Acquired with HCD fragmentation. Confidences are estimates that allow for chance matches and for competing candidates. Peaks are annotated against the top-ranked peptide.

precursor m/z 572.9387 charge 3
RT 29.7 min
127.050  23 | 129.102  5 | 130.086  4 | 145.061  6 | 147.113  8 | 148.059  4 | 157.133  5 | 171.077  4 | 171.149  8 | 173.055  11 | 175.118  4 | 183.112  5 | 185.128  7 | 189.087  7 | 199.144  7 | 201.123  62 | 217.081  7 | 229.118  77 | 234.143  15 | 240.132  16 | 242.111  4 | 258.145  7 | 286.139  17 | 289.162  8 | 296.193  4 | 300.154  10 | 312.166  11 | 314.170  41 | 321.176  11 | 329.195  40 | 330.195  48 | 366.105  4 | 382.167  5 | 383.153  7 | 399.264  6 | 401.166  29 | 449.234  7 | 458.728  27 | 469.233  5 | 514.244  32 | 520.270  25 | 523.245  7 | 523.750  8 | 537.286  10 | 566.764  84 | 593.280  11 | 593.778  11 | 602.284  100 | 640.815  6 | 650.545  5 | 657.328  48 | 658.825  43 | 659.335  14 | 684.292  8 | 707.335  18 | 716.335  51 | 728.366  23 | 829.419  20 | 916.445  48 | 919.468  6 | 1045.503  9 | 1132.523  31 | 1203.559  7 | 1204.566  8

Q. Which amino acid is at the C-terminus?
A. Lysine, written K.

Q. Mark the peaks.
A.
mz,ion
147.113,y1+ +K
234.143,y2+ +S
321.176,y3+ +S
449.234,y4+ +Q
520.270,y5+ +A
657.328,y6+ +H
728.366,y7+ +A
829.419,y8+ +T
916.445,y9+ +S
458.728,y9++
1045.503,y10+ +E
523.245,y10++
1132.523,y11+ +S
566.764,y11++
1203.559,y12+ +A
602.284,y12++
658.825,y13++ +L
716.335,y14++ +D
173.055,b2+ +GD
286.139,b3+ +L
401.166,b4+ +D
514.244,b5+ +L
129.102,y1-H2O+
130.086,y1-NH3+
593.280,y12-H2O++
593.778,y12-NH3++
707.335,y14-H2O++
383.153,b4-H2O+
145.061,a2+
258.145,a3+
157.133,internal LA-CO
171.077,internal ST-H2O
185.128,internal LA
189.087,internal ST
201.123,internal DL-CO
217.081,internal SE
229.118,internal DL
300.154,internal DLA
523.750,y10++ isotope
1204.566,y12+ isotope

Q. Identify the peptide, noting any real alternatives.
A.
1) GDLDLASESTAHAQSSK (confidence 99%)

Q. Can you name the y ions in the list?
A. y1, y2, y3, y4, y5, y6, y7, y8, y9, y10, y11, y12, y13 and y14.

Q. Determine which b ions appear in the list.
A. b2, b3, b4 and b5.

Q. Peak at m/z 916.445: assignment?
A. The identity of the m/z 916.445 peak is y9+: the last 9 residues (STAHAQSSK), charge 1+.